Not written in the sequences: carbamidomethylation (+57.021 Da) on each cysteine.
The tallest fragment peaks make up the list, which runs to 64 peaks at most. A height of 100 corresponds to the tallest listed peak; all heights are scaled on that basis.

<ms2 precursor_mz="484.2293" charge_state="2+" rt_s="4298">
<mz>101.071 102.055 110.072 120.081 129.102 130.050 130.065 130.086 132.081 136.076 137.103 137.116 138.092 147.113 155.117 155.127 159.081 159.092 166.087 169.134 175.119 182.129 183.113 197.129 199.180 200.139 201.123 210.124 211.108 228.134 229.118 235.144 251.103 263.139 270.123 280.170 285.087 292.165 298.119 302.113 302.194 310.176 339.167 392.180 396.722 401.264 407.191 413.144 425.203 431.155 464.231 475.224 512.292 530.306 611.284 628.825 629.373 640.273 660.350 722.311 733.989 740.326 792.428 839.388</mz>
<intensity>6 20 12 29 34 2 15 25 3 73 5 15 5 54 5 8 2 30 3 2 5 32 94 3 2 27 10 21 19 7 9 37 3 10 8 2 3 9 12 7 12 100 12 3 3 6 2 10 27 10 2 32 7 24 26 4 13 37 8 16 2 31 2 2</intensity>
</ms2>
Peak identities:
- y2, 310.176
- imm. Y, 136.076
- y1, 147.113
- b5-H2O, 640.273
- y1-H2O, 129.102
- precursor-H2O^2, 475.224
- y5, 740.326
- imm. W, 159.092
- a2, 200.139
- y3, 425.203
- y4, 611.284
- y1-NH3, 130.086
- b2-H2O, 210.124
- imm. E, 102.055
- b2-NH3, 211.108
- y5-H2O, 722.311
- b3-H2O, 339.167
- int(EWD-H2O), 413.144
- int(VE-CO), 201.123
- int(EWD), 431.155
- int(VE), 229.118
- y2-H2O, 292.165
- b2, 228.134
- int(WD), 302.113
- a1, 101.071
- y6, 839.388
- y3-H2O, 407.191
Hits:
#1 QVEWDYK, 99%
PTMs: none | Precursor error: -0.7 ppm | Matched intensity: 62% | Bond coverage: 6 of 6 | Protein match: Guanylate-binding protein 4 (GBP4, Q96PP9) | Observed mass: 966.444 Da | Order taken from the database: none

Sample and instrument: Sample: Homo sapiens. Sample details: material: formalin-fixed paraffin-embedded tumor tissue; clinical group: diffuse large B-cell lymphoma; mixed: patient tumor and super-SILAC cell line standard; extract: tryptic peptides, strong anion exchange fractionation. Protein cleavage by trypsin. Precursors were fragmented using HCD.